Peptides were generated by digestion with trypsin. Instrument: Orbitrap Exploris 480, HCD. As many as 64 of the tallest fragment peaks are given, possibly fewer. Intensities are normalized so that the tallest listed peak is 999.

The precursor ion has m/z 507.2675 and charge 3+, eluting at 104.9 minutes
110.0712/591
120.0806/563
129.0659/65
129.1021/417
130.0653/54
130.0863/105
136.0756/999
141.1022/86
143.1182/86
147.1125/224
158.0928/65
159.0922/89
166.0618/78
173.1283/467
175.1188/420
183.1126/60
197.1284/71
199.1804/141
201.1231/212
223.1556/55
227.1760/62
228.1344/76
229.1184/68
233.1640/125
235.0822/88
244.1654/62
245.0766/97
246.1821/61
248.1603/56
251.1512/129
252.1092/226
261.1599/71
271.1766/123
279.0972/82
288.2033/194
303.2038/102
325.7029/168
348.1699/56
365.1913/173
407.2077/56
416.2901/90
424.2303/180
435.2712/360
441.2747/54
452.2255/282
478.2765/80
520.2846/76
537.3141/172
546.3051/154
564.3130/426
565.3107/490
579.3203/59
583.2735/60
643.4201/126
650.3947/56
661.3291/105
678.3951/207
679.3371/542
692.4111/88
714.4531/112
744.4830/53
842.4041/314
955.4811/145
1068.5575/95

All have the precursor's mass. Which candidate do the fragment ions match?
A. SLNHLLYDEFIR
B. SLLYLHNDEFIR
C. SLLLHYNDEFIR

Best fit: A
Matching the b and y ions to the spectrum gives 11 for A, 6 for B and 6 for C.

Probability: 99%
Fragment matches: H immonium 110.07; F immonium 120.08; Y immonium 136.08; y1-NH3 158.09; a2 173.13; y1 175.12; b2-H2O 183.11; internal LL-CO 199.18; b2 201.12; internal HL-CO 223.16; internal LL 227.18; internal LN 228.13; internal FI-CO 233.16; internal DE 245.08; internal HL 251.15; internal NH 252.11; internal FI 261.16; y2-NH3 271.18; internal YD 279.10; y2 288.20; internal LNH 365.19; a4 424.23; y3 435.27; b4 452.23; internal LNHL 478.28; a5 537.31; y4-H2O 546.31; y4 564.31; b5 565.31; a6 650.39; y5-H2O 661.33; b6 678.40; y5 679.34; y6 842.40; y7 955.48